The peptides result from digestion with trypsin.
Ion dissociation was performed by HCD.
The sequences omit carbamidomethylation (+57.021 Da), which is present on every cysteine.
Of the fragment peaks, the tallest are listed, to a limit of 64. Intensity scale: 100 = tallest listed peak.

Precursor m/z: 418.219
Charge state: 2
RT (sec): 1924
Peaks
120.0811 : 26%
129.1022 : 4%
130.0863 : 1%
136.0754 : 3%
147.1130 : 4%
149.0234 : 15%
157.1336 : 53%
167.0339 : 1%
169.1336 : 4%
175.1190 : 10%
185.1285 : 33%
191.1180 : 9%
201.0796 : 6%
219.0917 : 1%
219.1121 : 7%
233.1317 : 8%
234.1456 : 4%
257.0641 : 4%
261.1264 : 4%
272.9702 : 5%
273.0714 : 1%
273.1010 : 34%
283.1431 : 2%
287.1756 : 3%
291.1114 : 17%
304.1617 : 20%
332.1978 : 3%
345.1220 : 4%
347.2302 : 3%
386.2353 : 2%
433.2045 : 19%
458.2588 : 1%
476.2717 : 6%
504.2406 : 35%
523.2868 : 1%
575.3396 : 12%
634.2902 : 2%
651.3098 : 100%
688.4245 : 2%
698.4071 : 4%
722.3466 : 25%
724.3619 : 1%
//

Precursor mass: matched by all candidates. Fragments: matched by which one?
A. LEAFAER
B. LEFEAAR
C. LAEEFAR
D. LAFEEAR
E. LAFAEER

E - LAFAEER.

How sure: 99%
Ions assigned: immonium F (120.0811); a2 (157.1336); y1 (175.1190); b2 (185.1285); int AF-CO (191.1180); int AF (219.1121); y2 (304.1617); b3 (332.1978); y3 (433.2045); y4 (504.2406); y5 (651.3098); y6 (722.3466)